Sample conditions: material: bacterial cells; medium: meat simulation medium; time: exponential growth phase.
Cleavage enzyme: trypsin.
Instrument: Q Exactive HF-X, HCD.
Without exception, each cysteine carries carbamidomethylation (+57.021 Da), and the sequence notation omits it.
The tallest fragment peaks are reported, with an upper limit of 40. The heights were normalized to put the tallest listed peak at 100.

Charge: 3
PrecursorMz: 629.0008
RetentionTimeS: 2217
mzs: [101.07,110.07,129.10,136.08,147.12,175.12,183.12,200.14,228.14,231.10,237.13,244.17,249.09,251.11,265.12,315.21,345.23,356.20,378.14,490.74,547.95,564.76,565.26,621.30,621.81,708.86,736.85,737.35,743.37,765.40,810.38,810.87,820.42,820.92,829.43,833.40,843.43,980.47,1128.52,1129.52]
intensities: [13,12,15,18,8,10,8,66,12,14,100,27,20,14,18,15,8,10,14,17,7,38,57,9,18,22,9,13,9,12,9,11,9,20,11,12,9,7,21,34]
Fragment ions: 147.12 y1 +K, 244.17 y2 +P, 315.21 y3 +A, 843.43 y8, 708.86 y13++, 765.40 y14++ +I, 829.43 y15++ +Q, 228.14 b2 +NI, 356.20 b3 +Q, 129.10 y1-H2O, 820.42 y15-H2O++, 820.92 y15-NH3++, 200.14 a2, 101.07 imm. Q, 110.07 imm. H
Proposed sequence: NIQIHGIHEADVQDAPK [90%]
Molecular formula: C81H129N25O27; Calculated mass: 1883.9490 Da; Share of listed intensity explained: 35%; Bond coverage: 7 of 16; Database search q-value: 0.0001; Protein: DNA polymerase III polC-type (RAK27_10810, A0AAW9K4N2); Location: 52-68; Neutral mass: 1883.981 Da; Stretches of unproven order: N1-I2, H5-E9, A10-D14